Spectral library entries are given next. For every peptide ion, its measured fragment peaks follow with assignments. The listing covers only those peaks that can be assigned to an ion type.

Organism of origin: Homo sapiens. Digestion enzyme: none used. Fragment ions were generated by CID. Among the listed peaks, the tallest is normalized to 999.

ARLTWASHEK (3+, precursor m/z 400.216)
#1 159.092, 238 = Imm-W
#2 207.111, 43 = y3++
#3 211.119, 63 = b2-NH3+
#4 225.099, 41 = int. SH
#5 228.146, 77 = b2+
#6 250.627, 131 = y4++
#7 258.145, 87 = y2-H2O+
#8 267.109, 51 = int. HE
#9 276.156, 90 = y2+
#10 277.140, 47 = y5-H2O++
#11 286.145, 198 = y5++
#12 305.677, 67 = b5-H2O++
#13 314.682, 146 = b5++
#14 341.195, 72 = b6-H2O++
#15 341.230, 51 = b3+
#16 350.201, 123 = b6++
#17 354.141, 60 = int. SHE
#18 370.672, 87 = y6-NH3++
#19 379.185, 79 = y6++
#20 413.215, 151 = y3+
#21 424.267, 107 = b4-H2O+
#22 442.278, 530 = b4+
#23 453.241, 92 = b8-H2O++
#24 462.247, 86 = b8++
#25 482.237, 77 = y4-H2O+
#26 500.247, 999 = y4+
#27 517.763, 70 = b9-H2O++
#28 526.768, 275 = b9++
#29 553.274, 144 = y5-H2O+
#30 571.285, 686 = y5+
#31 628.358, 293 = b5+
#32 699.395, 91 = b6+
#33 757.363, 49 = y6+
P(correct): 0.99